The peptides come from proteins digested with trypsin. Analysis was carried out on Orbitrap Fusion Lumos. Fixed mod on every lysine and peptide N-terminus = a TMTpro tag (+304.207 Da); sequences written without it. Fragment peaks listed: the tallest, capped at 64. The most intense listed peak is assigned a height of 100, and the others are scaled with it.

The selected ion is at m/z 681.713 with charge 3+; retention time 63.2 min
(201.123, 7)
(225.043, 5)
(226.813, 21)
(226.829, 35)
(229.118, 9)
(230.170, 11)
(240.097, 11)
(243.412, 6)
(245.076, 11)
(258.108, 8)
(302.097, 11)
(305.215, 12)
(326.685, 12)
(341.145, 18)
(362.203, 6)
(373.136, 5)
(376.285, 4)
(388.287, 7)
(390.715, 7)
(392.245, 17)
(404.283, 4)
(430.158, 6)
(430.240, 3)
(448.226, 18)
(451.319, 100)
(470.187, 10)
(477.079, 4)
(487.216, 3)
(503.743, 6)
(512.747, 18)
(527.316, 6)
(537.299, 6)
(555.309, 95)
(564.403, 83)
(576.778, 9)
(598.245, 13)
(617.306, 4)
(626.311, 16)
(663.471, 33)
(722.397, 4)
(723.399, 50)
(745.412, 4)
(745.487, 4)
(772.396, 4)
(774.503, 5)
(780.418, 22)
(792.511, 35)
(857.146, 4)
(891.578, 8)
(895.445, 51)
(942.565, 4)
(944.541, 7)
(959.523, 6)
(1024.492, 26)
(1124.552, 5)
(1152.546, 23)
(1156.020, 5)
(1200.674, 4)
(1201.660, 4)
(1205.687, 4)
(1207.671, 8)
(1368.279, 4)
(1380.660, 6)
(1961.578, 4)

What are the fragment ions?
y1 +K at 451.32 | y2 +L at 564.40 | y3 +V at 663.47 | y4 +E at 792.51 | y5 +V at 891.58 | b1 +S at 392.25 | b2 +Y at 555.31 | b4 +PA at 723.40 | b5 +G at 780.42 | b6 +D at 895.45 | b7 +E at 1024.49 | b8 +Q at 1152.55 | b10 +VE at 1380.66 | y4-H2O at 774.50 | b2-H2O at 537.30 | a2 at 527.32 | a8 at 1124.55 | internal VE-CO at 201.12 | internal VE at 229.12 | internal EQ-H2O at 240.10 | internal DE at 245.08 | internal EQ at 258.11 | internal GDE at 302.10 | internal PAGD at 341.15 | internal DEQ at 373.14 | internal GDEQ at 430.16 | internal PAGDE at 470.19 | internal PAGDEQ at 598.25 | cleaved tag at 305.22

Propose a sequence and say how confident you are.
SYPAGDEQVEVLK, confident, 99%

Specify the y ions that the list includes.
y1, y2, y3, y4 and y5.

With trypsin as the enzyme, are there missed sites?
No.

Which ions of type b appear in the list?
b1, b2, b4, b5, b6, b7, b8 and b10.

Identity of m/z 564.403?
m/z 564.403 represents y2, namely the last 2 residues (LK), charge 1+.